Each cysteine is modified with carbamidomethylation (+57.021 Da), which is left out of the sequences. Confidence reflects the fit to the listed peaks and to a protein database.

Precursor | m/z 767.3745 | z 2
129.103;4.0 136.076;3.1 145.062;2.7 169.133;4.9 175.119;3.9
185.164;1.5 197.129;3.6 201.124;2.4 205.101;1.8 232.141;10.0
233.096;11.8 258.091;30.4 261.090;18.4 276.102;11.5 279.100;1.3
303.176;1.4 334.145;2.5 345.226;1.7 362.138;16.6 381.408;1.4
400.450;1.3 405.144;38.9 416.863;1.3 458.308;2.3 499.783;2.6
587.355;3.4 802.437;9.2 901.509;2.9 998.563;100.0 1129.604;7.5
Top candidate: [Carbamyl]-TMEMPVSQELLGR [0.90]
Modified residues: carbamylation on the N-terminus; Theoretical neutral mass: 1532.7327 Da; Bonds covered: 11 of 12; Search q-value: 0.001; Protein match: A-type ATP synthase subunit B (atpB, A0A060HSU8); Location: 81-93; Species: Nitrososphaera viennensis
Peak annotations:
129.103;4.0(n/a) 136.076;3.1(n/a) 145.062;2.7(b1) 169.133;4.9(PV-28 internal) 175.119;3.9(y1)
185.164;1.5(n/a) 197.129;3.6(PV internal) 201.124;2.4(n/a) 205.101;1.8(n/a) 232.141;10.0(y2)
233.096;11.8(ME-28 internal) 258.091;30.4(b2-18) 261.090;18.4(ME internal) 276.102;11.5(b2) 279.100;1.3(n/a)
303.176;1.4(n/a) 334.145;2.5(n/a) 345.226;1.7(y3) 362.138;16.6(n/a) 381.408;1.4(n/a)
400.450;1.3(n/a) 405.144;38.9(b3) 416.863;1.3(n/a) 458.308;2.3(y4) 499.783;2.6(y9^2)
587.355;3.4(y5) 802.437;9.2(y7) 901.509;2.9(y8) 998.563;100.0(y9) 1129.604;7.5(y10)

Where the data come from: The sample is from Nitrososphaera viennensis EN76. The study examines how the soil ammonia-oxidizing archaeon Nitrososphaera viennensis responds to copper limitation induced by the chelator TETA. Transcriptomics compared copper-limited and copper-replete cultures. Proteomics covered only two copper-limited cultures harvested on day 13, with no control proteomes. Sample details: strain: EN76; material: cells; treatment: copper limitation (TETA chelator); time: 13 days; extract: TRIzol protein extract. Digest: trypsin. Instrument = Q Exactive Plus. The peak lists were processed by MaxQuant, which moves fragments of known charge to their 1+ m/z.